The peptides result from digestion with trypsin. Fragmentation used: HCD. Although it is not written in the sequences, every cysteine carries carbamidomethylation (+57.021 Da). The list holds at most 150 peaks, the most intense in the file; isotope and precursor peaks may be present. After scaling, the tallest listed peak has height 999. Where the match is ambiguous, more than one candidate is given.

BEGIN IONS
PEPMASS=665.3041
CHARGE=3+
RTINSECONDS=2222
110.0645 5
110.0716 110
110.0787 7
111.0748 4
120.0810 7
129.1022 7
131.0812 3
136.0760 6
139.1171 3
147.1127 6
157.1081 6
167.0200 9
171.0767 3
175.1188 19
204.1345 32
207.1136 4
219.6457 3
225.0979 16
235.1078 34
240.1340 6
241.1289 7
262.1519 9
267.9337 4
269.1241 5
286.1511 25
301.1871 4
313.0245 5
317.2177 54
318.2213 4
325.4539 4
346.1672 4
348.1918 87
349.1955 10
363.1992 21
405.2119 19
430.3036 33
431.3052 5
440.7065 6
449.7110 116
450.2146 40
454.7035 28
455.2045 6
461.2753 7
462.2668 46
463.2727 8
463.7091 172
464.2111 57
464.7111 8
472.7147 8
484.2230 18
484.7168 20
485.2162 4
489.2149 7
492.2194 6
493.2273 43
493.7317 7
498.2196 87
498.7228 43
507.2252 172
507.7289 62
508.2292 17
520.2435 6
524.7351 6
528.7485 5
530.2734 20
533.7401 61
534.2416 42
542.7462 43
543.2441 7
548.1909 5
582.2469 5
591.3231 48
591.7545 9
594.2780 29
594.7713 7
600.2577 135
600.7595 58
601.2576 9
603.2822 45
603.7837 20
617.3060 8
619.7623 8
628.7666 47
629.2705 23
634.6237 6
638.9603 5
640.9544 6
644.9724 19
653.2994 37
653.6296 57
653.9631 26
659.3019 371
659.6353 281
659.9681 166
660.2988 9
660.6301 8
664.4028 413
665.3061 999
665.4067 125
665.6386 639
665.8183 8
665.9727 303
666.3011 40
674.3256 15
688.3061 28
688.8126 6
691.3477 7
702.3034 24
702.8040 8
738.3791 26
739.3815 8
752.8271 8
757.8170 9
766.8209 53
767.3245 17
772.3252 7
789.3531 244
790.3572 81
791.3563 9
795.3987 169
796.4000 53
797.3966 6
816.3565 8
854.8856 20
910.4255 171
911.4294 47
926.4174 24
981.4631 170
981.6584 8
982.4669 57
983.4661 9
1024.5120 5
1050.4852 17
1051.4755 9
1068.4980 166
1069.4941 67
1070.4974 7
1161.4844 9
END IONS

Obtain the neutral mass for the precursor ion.
Computed: 1992.890 Da. Method: (m/z − 1.00728) × 3.

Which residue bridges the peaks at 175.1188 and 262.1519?
Between the peaks lies a gap of 87.0331, matching serine (S), for which the residue mass is 87.0320.

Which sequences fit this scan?
REPFSGDHSADGFEVTSR
Conf.: 99%

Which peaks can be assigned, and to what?
110.0716 = imm H, 111.0748 = imm H M+1, 120.0810 = imm F, 157.1081 = y1-H2O, 175.1188 = y1, 207.1136 = int FS-CO, 225.0979 = int HS, 235.1078 = int FS, 262.1519 = y2, 269.1241 = b2-NH3, 286.1511 = b2, 363.1992 = y3, 454.7035 = b8-H2O++, 455.2045 = b8-H2O++ M+1, 462.2668 = y4, 463.2727 = y4 M+1, 463.7091 = b8++, 464.2111 = b8++ M+1, 464.7111 = b8++ M+2, 498.2196 = b9-H2O++, 498.7228 = b9-H2O++ M+1, 507.2252 = b9++, 507.7289 = b9++ M+1, 508.2292 = b9++ M+2, 530.2734 = b4, 533.7401 = b10-H2O++, 534.2416 = b10-H2O++ M+1, 542.7462 = b10++, 543.2441 = b10++ M+1, 594.2780 = y11-H2O++, 594.7713 = y11-NH3++, 600.2577 = b11++, 600.7595 = b11++ M+1, 601.2576 = b11++ M+2, 603.2822 = y11++, 603.7837 = y11++ M+1, 617.3060 = b5, 619.7623 = b12-H2O++, 628.7666 = b12++, 629.2705 = b12++ M+1, 659.3019 = parent-H2O+++, 659.6353 = parent-H2O+++ M+1, 659.9681 = parent-H2O+++ M+2, 660.2988 = parent-H2O+++ M+3, 665.3061 = parent+++, 665.6386 = parent+++ M+1, 665.9727 = parent+++ M+2, 666.3011 = parent+++ M+3, 674.3256 = b6, 702.3034 = b13++, 702.8040 = b13++ M+1, 738.3791 = y6, 739.3815 = y6 M+1, 757.8170 = b14-H2O++, 766.8209 = b14++, 767.3245 = b14++ M+1, 772.3252 = b7-NH3, 789.3531 = b7, 790.3572 = b7 M+1, 791.3563 = b7 M+2, 795.3987 = y7, 796.4000 = y7 M+1, 797.3966 = y7 M+2, 816.3565 = b15++, 854.8856 = y16++, 910.4255 = y8, 911.4294 = y8 M+1, 926.4174 = b8, 981.4631 = y9, 982.4669 = y9 M+1, 983.4661 = y9 M+2, 1050.4852 = y10-H2O, 1051.4755 = y10-NH3, 1068.4980 = y10, 1069.4941 = y10 M+1, 1070.4974 = y10 M+2

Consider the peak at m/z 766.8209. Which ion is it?
The peak at m/z 766.8209 is b14++: the first 14 residues (REPFSGDHSADGFE), charge 2+.